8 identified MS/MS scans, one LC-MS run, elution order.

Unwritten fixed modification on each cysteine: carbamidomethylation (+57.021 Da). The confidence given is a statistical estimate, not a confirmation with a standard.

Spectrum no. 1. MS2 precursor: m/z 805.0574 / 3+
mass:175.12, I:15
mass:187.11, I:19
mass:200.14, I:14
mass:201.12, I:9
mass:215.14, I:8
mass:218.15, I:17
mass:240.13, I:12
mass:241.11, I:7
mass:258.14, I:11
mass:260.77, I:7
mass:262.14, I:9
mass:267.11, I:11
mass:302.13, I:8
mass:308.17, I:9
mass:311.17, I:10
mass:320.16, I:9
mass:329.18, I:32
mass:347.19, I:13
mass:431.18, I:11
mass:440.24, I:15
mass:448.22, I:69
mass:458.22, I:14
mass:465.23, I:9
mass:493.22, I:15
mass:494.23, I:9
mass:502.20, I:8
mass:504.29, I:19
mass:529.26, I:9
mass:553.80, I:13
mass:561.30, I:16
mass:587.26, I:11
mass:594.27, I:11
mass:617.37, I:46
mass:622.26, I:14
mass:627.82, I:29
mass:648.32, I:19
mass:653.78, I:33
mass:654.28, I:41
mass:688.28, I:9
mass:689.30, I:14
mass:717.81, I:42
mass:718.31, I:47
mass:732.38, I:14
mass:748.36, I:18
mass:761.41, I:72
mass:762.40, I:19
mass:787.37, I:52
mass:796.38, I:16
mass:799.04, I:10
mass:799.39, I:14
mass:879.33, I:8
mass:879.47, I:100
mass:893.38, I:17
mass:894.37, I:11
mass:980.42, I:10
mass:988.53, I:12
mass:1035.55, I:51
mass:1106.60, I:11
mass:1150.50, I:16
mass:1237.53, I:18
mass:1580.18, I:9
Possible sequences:
1) GIHGEHSVSTGEDAGVFDISNKR with an M+1 precursor [90%]
Intensity explained: 41%
Neutral mass: 2412.150 Da (M+1 peak)
Matched peaks: {"y1": 175.12, "b3": 308.17, "y7²⁺": 440.24, "b5": 494.23, "y4": 504.29, "y10²⁺": 553.80, "b12-H2O²⁺": 587.26, "y5": 617.37, "b13²⁺": 653.78, "b13²⁺ M+1": 654.28, "b14²⁺": 689.30, "b15²⁺": 717.81, "b7": 718.31, "p-NH3³⁺": 799.04, "b8-H2O": 799.39, "y7": 879.47, "y9": 1035.55, "y10": 1106.60}

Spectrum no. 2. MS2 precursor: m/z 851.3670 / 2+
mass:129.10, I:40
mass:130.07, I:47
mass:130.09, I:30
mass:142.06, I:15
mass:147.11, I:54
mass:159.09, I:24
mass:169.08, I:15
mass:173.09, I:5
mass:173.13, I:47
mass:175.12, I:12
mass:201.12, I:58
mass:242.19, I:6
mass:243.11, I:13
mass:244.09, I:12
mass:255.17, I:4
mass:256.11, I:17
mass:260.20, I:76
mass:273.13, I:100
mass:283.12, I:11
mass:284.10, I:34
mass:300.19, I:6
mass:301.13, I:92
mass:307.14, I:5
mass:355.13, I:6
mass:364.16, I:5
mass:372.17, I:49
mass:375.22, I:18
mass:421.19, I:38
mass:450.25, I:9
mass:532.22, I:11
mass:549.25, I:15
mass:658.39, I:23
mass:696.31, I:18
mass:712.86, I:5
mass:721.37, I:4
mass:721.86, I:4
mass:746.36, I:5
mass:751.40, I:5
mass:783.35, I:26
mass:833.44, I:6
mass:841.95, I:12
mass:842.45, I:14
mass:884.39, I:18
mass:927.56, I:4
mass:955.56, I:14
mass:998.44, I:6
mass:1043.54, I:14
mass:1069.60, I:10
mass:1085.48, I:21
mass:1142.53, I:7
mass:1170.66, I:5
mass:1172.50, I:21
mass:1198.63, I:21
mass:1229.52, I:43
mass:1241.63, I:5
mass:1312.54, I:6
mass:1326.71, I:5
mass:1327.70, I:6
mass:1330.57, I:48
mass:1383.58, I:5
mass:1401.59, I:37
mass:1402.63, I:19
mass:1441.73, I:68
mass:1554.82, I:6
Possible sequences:
1) NWATGSSNTSFQGGCK [99%]
Intensity explained: 52%
Neutral mass: 1700.719 Da
Matched peaks: {"y1-H2O": 129.10, "y1-NH3": 130.09, "y1": 147.11, "immonium W": 159.09, "internal AT": 173.09, "internal QGG": 243.11, "a2": 273.13, "b2-H2O": 283.12, "b2-NH3": 284.10, "b2": 301.13, "y2": 307.14, "y3": 364.16, "b3": 372.17, "y4": 421.19, "y5-NH3": 532.22, "y5": 549.25, "y6": 696.31, "y7": 783.35, "y8": 884.39, "y9": 998.44, "y10": 1085.48, "y11": 1172.50, "y12": 1229.52, "y13": 1330.57}

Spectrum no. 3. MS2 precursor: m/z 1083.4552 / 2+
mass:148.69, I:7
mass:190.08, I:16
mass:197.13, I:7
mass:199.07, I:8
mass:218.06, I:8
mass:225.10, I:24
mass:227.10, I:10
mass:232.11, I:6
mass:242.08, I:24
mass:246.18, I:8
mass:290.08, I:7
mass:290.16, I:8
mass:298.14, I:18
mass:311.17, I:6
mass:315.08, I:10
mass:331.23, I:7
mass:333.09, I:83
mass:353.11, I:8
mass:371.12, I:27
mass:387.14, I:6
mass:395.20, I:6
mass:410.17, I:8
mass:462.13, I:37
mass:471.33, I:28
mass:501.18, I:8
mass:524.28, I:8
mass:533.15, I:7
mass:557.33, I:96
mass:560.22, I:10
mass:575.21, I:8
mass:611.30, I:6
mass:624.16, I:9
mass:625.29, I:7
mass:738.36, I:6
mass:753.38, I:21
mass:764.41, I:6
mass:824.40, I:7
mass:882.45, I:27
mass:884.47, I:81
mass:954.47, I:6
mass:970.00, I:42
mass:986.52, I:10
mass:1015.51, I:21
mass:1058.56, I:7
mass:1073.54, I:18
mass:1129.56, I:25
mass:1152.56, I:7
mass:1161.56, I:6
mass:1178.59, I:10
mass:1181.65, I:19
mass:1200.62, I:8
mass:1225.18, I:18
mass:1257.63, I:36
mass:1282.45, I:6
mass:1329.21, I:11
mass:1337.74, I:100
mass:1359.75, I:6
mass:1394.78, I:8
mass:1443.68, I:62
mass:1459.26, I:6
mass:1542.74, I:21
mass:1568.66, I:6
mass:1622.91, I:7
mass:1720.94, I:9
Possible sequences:
1) N[+0.9840]GCMCVGEGANMPTEPEAIK [90%]
Intensity explained: 41%
Neutral mass: 2164.896 Da
Matched peaks: {"internal PEA": 298.14, "b3-H2O": 315.08, "y3": 331.23, "b3": 333.09, "y5": 557.33, "b5": 624.16, "y8": 884.47, "y9": 1015.51, "y10": 1129.56, "y12": 1257.63, "b12": 1282.45, "y14": 1443.68, "y15": 1542.74}

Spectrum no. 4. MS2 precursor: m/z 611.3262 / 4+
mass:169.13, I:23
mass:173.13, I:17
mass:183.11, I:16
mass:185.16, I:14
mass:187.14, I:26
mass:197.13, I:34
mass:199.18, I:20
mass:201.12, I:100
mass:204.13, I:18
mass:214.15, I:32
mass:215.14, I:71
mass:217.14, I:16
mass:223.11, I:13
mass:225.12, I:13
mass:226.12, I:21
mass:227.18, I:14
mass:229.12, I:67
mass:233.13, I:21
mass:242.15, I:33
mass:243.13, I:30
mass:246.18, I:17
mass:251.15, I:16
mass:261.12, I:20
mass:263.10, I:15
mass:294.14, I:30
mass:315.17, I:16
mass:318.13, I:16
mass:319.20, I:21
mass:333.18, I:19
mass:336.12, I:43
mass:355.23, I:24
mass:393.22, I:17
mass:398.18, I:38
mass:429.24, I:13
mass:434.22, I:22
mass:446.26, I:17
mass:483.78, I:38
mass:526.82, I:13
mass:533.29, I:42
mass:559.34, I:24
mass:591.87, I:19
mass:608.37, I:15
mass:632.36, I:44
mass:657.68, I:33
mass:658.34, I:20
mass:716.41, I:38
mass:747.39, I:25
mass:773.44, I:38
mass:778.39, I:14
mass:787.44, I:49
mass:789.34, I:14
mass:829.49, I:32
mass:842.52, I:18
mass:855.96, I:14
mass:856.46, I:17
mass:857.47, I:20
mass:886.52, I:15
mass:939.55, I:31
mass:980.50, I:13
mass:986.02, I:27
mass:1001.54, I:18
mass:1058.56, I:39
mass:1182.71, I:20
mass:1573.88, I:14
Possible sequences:
1) QILLGTFDQEIHTSPQVVDTAK with an M+2 precursor [90%]
Intensity explained: 24%
Neutral mass: 2441.276 Da (M+2 peak)
Matched peaks: {"y2-NH3": 201.12, "a2": 214.15, "b2-NH3": 225.12, "b2": 242.15, "y3": 319.20, "b3": 355.23, "y8²⁺": 429.24, "y4": 434.22, "y5": 533.29, "b6-H2O": 608.37, "y6": 632.36, "y18³⁺": 658.34, "y8": 857.47}

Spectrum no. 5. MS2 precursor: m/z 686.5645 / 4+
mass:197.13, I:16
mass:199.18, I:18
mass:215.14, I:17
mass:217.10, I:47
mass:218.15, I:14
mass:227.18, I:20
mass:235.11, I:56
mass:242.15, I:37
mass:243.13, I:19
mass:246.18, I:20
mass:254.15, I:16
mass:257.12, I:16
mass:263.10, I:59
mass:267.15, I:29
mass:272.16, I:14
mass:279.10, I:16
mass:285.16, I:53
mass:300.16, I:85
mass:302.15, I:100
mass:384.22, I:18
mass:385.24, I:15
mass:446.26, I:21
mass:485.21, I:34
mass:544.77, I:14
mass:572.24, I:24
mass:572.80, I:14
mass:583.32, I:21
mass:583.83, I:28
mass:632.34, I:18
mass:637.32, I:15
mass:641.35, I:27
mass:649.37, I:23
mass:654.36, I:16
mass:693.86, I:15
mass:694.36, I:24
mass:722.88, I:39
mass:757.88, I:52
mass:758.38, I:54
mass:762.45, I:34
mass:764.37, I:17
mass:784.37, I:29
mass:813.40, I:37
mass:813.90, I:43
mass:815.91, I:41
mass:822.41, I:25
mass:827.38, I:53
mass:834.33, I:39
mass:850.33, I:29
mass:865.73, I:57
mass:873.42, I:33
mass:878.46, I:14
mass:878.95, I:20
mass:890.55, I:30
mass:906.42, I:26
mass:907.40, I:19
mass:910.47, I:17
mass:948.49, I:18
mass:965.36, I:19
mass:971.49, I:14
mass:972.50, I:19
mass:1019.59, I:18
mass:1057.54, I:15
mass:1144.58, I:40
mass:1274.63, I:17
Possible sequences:
1) FDEGRNDYDGEYDFEKIQQFVK with an M+1 precursor [99%]
Intensity explained: 34%
Neutral mass: 2742.229 Da (M+1 peak)
Matched peaks: {"y3²⁺": 197.13, "a2": 235.11, "y2": 246.18, "b2": 263.10, "y9²⁺": 583.83, "y5-NH3": 632.34, "y10²⁺": 641.35, "y5": 649.37, "y11²⁺": 722.88, "y6": 762.45, "y19³⁺": 784.37, "y13²⁺": 815.91, "y20³⁺": 827.38, "b7": 834.33, "y21³⁺": 865.73, "y14²⁺": 873.42, "y7": 890.55, "y8": 1019.59}

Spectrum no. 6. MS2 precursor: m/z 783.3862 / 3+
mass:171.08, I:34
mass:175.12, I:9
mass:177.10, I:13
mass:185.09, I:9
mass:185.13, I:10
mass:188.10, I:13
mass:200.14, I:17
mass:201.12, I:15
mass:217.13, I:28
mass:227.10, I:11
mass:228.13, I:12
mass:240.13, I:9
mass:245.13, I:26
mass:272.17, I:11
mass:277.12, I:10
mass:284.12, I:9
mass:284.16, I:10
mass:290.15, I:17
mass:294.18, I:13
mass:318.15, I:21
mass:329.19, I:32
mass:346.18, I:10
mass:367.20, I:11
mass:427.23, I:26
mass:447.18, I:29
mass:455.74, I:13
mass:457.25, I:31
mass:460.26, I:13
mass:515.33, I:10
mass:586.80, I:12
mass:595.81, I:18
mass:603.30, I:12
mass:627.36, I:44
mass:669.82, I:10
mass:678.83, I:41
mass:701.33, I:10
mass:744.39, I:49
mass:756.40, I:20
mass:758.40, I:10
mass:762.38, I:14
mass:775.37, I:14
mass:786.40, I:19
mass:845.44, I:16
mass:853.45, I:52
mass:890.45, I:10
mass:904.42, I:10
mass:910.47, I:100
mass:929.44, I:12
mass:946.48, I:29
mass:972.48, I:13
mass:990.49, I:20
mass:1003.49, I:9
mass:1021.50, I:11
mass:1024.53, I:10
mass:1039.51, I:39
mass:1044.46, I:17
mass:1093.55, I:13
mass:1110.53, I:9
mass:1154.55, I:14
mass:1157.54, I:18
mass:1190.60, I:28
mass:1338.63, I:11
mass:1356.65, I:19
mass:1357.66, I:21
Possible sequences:
1) DLKAWEDEGLPFTTPSNEAVK with an M+1 precursor [90%]
Intensity explained: 19%
Neutral mass: 2347.137 Da (M+1 peak)
Matched peaks: {"a2": 201.12, "y11-H2O²⁺": 586.80, "y11²⁺": 595.81, "b12²⁺": 701.33, "y7": 744.39, "y8": 845.44, "y9-NH3": 929.44, "y9": 946.48, "b9": 1044.46, "y10": 1093.55, "b10": 1157.54, "y11": 1190.60}

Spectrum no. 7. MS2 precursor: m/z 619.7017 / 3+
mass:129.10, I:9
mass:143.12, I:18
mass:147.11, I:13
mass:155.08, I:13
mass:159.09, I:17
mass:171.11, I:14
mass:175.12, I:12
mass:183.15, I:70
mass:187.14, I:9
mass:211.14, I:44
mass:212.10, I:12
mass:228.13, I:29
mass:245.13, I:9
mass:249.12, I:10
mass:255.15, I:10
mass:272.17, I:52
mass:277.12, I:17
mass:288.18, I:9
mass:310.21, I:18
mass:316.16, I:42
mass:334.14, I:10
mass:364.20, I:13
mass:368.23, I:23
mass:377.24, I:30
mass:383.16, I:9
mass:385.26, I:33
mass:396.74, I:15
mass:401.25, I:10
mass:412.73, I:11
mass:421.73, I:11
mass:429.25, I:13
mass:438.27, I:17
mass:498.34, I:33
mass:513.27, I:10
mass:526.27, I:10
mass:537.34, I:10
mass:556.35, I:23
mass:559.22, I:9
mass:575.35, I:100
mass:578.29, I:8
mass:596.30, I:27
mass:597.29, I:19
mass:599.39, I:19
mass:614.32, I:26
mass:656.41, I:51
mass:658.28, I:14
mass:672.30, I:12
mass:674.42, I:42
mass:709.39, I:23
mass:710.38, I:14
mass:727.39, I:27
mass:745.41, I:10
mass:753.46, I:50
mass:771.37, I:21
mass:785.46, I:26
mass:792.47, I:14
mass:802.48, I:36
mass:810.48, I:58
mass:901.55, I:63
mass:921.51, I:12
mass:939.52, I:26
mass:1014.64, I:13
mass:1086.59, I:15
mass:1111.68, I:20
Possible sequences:
1) QTTSITLPIVQVPFAIK with an M+1 precursor [90%]
Intensity explained: 37%
Neutral mass: 1856.083 Da (M+1 peak)
Matched peaks: {"y1-H2O": 129.10, "y1": 147.11, "b2-H2O": 212.10, "y5²⁺": 288.18, "internal PIV": 310.21, "internal PFA": 316.16, "internal PFAI": 429.25, "internal PIVQ": 438.27, "b5-H2O": 513.27, "internal PIVQV": 537.34, "y10²⁺": 556.35, "y5": 575.35, "b6-H2O": 614.32, "y6": 674.42, "b7-H2O": 727.39, "b7": 745.41, "y7-NH3": 785.46, "y7": 802.48, "y8": 901.55, "y9": 1014.64, "y10": 1111.68}

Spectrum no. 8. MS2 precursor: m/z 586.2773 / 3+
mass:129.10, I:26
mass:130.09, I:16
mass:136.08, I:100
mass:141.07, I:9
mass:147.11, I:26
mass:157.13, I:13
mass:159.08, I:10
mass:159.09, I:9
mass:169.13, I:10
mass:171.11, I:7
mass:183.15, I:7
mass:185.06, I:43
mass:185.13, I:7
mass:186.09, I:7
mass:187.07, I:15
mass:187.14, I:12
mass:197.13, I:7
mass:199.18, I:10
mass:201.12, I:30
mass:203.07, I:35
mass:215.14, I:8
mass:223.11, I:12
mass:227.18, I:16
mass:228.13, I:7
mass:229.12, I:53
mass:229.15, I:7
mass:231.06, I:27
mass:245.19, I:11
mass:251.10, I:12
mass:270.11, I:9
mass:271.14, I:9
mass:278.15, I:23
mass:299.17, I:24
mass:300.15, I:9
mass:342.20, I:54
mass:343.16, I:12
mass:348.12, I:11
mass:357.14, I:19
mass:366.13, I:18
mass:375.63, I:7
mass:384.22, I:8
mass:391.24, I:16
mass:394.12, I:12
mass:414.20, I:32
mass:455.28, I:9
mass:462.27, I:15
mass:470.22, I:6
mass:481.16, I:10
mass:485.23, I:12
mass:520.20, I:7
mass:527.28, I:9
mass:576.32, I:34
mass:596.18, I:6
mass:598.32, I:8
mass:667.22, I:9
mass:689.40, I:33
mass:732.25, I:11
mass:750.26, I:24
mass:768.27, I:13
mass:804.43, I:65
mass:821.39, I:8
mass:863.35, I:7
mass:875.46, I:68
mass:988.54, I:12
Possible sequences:
1) DDYSDATLADINALMK with an M+1 precursor [99%]
Intensity explained: 73%
Neutral mass: 1755.810 Da (M+1 peak)
Matched peaks: {"y1-H2O": 129.10, "y1-NH3": 130.09, "immonium Y": 136.08, "y1": 147.11, "internal LA-CO": 157.13, "internal DA-CO": 159.08, "internal LA": 185.13, "internal NA": 186.09, "internal DA": 187.07, "internal TL-CO": 187.14, "internal TL-H2O": 197.13, "internal DI-CO": 201.12, "a2": 203.07, "internal TL": 215.14, "internal YS-CO": 223.11, "internal IN": 228.13, "internal DI": 229.12, "b2": 231.06, "internal YS": 251.10, "y2": 278.15, "internal INA": 299.17, "internal LAD": 300.15, "internal DIN": 343.16, "a3": 366.13, "y3": 391.24, "b3": 394.12, "internal ADIN": 414.20, "y4": 462.27, "b4": 481.16, "y5": 576.32, "b5": 596.18, "b6": 667.22, "y6": 689.40, "b7-H2O": 750.26, "b7": 768.27, "y7": 804.43, "b8-H2O": 863.35, "y8": 875.46, "y9": 988.54}

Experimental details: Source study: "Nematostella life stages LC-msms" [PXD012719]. Sample: Nematostella vectensis. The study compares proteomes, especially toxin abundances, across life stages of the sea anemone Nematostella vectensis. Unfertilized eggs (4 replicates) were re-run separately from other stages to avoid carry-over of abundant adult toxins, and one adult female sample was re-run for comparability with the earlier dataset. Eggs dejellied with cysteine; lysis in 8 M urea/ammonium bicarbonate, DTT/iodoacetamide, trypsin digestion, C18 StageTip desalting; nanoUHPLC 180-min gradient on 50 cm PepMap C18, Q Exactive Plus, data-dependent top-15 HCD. enzyme=trypsin. Method used for fragmentation: HCD.